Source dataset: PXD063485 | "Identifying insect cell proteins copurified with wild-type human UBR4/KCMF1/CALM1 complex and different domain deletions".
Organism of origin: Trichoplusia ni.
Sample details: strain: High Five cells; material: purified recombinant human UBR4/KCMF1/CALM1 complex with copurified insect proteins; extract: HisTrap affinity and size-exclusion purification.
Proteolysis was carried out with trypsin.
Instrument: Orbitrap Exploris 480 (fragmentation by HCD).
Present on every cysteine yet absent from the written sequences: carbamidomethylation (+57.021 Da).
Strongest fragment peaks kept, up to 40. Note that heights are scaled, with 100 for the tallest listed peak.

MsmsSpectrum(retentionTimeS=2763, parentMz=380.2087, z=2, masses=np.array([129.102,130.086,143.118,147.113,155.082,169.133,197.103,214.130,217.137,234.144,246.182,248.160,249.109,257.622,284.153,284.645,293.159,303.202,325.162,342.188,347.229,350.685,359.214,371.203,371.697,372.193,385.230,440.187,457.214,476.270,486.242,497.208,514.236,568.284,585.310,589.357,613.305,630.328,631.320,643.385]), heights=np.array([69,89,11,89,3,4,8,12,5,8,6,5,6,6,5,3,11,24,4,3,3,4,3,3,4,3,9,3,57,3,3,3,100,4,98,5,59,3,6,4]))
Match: GRQDGVK
Match confidence: 0.98
Modified residues: none | Intensity explained: 86% | Cleavages seen: 5 of 6 | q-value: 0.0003 | From protein: Cleavage and polyadenylation specificity factor subunit 5 (LOC113508922, A0A7E5X3X5) | Observed mass: 758.403 Da
Peak annotations:
- 514.236: b5
- 585.310: a6
- 130.086: y1-NH3
- 147.113: y1
- 129.102: y1-H2O
- 613.305: b6
- 457.214: b4
- 303.202: y3
- 214.130: b2
- 197.103: b2-NH3
- 257.622: b5++
- 249.109: b5-NH3++
- 246.182: y2
- 325.162: b3-NH3
- 371.697: parent-NH3++
- 497.208: b5-NH3
- 486.242: a5
- 342.188: b3
- 440.187: b4-NH3
- 371.203: parent-H2O++